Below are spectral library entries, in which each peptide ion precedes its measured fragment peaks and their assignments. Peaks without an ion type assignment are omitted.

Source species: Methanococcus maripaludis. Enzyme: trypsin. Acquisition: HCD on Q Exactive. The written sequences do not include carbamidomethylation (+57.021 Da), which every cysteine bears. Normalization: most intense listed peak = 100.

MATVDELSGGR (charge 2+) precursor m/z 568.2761
* 84.05 8 <imm(E-H2O)>
* 86.10 34 <imm(L/I)>
* 102.06 5 <imm(E)>
* 104.05 36 <imm(M)>
* 112.09 4 <imm(R-NH3)>
* 158.09 4 <y1-NH3>
* 173.09 7 <internal AT>
* 173.13 36 <internal TV-CO>
* 175.09 45 <a2>
* 175.12 19 <y1>
* 183.11 7 <internal TV-H2O>
* 201.12 11 <internal TV>
* 203.09 40 <b2>
* 245.08 4 <internal DE>
* 286.12 24 <b3-H2O>
* 289.16 10 <y3>
* 304.13 21 <b3>
* 316.15 5 <internal TVD>
* 359.17 5 <y4-NH3>
* 376.19 26 <y4>
* 385.19 5 <b4-H2O>
* 489.28 27 <y5>
* 493.75 4 <y10-H2O^2+>
* 600.31 5 <y6-H2O>
* 618.32 34 <y6>
* 715.34 4 <y7-H2O>
* 733.35 100 <y7>
* 832.42 40 <y8>
* 933.47 44 <y9>
* 986.49 4 <y10-H2O>
* 1004.50 15 <y10>
Est. probability: 99%

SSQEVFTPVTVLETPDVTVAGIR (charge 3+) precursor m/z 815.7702
* 169.13 6 <internal PV-CO>
* 175.12 14 <y1>
* 197.13 9 <internal PV>
* 201.12 10 <internal VT>
* 213.09 11 <internal PD>
* 215.14 4 <internal LE-CO>
* 216.10 4 <internal SQ>
* 242.15 6 <internal AGI>
* 243.13 9 <internal LE>
* 258.11 8 <internal QE>
* 280.17 15 <internal TPV-H2O>
* 285.12 5 <b3-H2O>
* 298.18 11 <internal TPV>
* 303.13 4 <b3>
* 312.16 5 <internal PDV>
* 345.23 5 <y3>
* 357.18 5 <internal QEV>
* 397.25 7 <internal PVTV>
* 416.26 10 <y4>
* 432.17 22 <b4>
* 464.27 12 <y9^2+>
* 503.25 4 <a5>
* 510.33 5 <internal PVTVL>
* 513.23 6 <b5-H2O>
* 514.79 4 <y10^2+>
* 515.33 6 <y5>
* 531.24 12 <b5>
* 616.38 18 <y6>
* 639.37 5 <internal PVTVLE>
* 678.31 7 <b6>
* 715.45 26 <y7>
* 761.35 5 <b7-H2O>
* 779.36 12 <b7>
* 830.48 12 <y8>
* 927.53 100 <y9>
* 1028.58 36 <y10>
* 1058.52 6 <b10-H2O>
* 1139.61 13 <y11-H2O>
* 1157.62 37 <y11>
* 1252.69 8 <y12-H2O>
* 1270.70 19 <y12>
* 1369.77 5 <y13>
* 1470.82 6 <y14>
Est. probability: 99%